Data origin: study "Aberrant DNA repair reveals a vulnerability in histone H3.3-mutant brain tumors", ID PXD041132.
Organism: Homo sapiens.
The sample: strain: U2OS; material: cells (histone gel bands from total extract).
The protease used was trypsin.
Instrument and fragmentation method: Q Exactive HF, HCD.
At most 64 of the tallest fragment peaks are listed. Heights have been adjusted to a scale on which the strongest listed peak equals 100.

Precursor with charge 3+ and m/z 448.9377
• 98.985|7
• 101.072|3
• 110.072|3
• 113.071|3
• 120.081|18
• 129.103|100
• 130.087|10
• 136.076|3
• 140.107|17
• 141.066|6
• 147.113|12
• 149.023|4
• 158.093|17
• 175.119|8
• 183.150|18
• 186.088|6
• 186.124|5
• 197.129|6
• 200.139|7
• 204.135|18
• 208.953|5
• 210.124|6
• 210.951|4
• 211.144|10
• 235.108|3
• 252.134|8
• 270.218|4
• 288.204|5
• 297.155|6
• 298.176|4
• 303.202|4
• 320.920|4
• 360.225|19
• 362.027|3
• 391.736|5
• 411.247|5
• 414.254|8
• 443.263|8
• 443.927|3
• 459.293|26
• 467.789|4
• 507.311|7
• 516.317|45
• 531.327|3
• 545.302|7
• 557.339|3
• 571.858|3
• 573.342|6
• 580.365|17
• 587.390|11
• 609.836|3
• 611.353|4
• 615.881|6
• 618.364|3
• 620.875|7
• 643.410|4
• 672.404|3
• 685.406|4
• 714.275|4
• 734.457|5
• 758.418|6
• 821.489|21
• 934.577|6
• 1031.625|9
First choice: NAKPLSFKVGVGK
Estimated confidence: 99%
Lower-ranked matches: none in contention
PTMs: none
Elemental formula: C62H105N17O16
Monoisotopic mass: 1343.7925 Da
Precursor error: -0.9 ppm
Share of listed intensity explained: 74%
Cleavages seen: 12 of 12
Protein match: Peptidyl-prolyl cis-trans isomerase FKBP3 (FKBP3, Q00688)
Fragment annotation:
- Imm-F, 120.08
- y1-H2O, 129.10
- y1-NH3, 130.09
- y1, 147.11
- a2, 158.09
- internal PL-CO, 183.15
- b2, 186.09
- y2-H2O, 186.12
- internal AK, 200.14
- y2, 204.14
- internal PL, 211.14
- internal SF, 235.11
- b3-NH3, 297.16
- internal PLS, 298.18
- y3, 303.20
- y4, 360.23
- y8^2+, 411.25
- precursor-NH3^3+, 443.26
- y5, 459.29
- y9^2+, 467.79
- y10-H2O^2+, 507.31
- y10^2+, 516.32
- internal PLSFK, 573.34
- y11^2+, 580.37
- y6, 587.39
- b6, 611.35
- y12^2+, 615.88
- internal PLSFKV, 672.40
- y7, 734.46
- b7, 758.42
- y8, 821.49
- y9, 934.58
- y10, 1031.63